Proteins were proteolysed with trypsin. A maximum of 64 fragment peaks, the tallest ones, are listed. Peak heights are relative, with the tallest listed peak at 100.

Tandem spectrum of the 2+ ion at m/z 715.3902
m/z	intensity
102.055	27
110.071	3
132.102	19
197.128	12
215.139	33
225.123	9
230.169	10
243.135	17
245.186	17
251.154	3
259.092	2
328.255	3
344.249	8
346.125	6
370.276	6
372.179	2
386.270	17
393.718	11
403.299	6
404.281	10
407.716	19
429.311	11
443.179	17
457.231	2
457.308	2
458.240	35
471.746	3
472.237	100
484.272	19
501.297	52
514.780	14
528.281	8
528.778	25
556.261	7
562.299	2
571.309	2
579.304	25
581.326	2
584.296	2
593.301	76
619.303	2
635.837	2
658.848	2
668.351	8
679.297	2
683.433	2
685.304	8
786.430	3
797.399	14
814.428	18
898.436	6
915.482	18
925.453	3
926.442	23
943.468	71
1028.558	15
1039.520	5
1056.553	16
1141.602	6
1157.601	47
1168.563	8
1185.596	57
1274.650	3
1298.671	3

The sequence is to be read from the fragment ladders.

At charge 2+, a precursor m/z of 715.3902 gives a neutral mass of 1428.766 Da.

For the b series, read from the N-terminus and start from a proton (1.007):
b1 386.270: +385.263 = R with the terminal +229.16
b2 501.297: +115.027 = D
b ion 814.428: +313.131 = an unassigned stretch
b ion 943.468: +129.040 = E
b ion 1056.553: +113.085 = L/I
b ion 1185.596: +129.043 = E
b ion 1298.671: +113.075 = L/I
From: last b ion; to: whole peptide (MH+ - H2O); difference: 113.09 = L/I

What the steps support is (+229.16)-RD{313.131}ELELL; they leave the rest open. Each L may be isoleucine.

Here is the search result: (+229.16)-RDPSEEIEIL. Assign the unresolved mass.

- PSE: calculated 313.127, observed 313.131
Whole peptide: calculated 1428.766 Da, measured 1428.766.

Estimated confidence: 0.99
Labelled peaks:
102.06  E immonium
132.10  y1
215.14  internal EI-CO
225.12  internal EI-H2O
230.17  cleaved tag
243.14  internal EI
245.19  y2
259.09  internal EE
346.13  internal SEE
372.18  internal EEI
386.27  b1
407.72  b5++
443.18  internal PSEE
472.24  b6++
484.27  b2-NH3
501.30  b2
528.78  b7++
556.26  internal PSEEI
581.33  b3-NH3
584.30  b8-H2O++
593.30  b8++
668.35  b4-NH3
685.30  internal PSEEIE
786.43  a5
797.40  b5-NH3
814.43  b5
925.45  b6-H2O
926.44  b6-NH3
943.47  b6
1028.56  a7
1039.52  b7-NH3
1056.55  b7
1157.60  a8
1168.56  b8-NH3
1185.60  b8
1298.67  b9